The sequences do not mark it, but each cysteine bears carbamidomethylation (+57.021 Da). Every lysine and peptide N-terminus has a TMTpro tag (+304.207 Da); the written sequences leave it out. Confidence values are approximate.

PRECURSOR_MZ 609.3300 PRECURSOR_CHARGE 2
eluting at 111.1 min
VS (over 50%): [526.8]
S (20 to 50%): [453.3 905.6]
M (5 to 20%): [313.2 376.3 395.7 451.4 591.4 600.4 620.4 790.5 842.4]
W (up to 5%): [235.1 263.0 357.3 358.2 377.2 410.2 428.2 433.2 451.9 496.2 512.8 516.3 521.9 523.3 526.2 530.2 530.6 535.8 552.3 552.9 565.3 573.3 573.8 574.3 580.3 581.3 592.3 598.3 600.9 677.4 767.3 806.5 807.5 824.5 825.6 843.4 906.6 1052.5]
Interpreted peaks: 313.2 = y2; 428.2 = y3; 598.3 = y5; 842.4 = y7; 376.3 = b1; 620.4 = b3; 677.4 = b4; 790.5 = b5; 905.6 = b6; 1052.5 = b7; 580.3 = y5-H2O; 824.5 = y7-H2O; 600.4 = prec-H2O²⁺; 377.2 = b1 iso1; 825.6 = y7-H2O iso1; 843.4 = y7 iso1; 906.6 = b6 iso1
Leading candidate: APFGLDFF
Match confidence: confident
Alternative assignments: none
Modified residues: only the fixed ones
Precursor error: +0.1 ppm
Matched intensity: 36%
From protein: Putative esterase (KY5_2483, A0A291Q6Z8)
Protein positions: 185-192
Organism: Streptomyces formicae
Neutral mass: 1216.645 Da

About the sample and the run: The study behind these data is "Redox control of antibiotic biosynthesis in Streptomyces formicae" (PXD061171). Source species: Streptomyces formicae. The proteins underwent trypsin digestion. Instrument: Orbitrap Eclipse; fragmentation: CID. Low-resolution MS/MS; allow 0.5 m/z on fragment masses.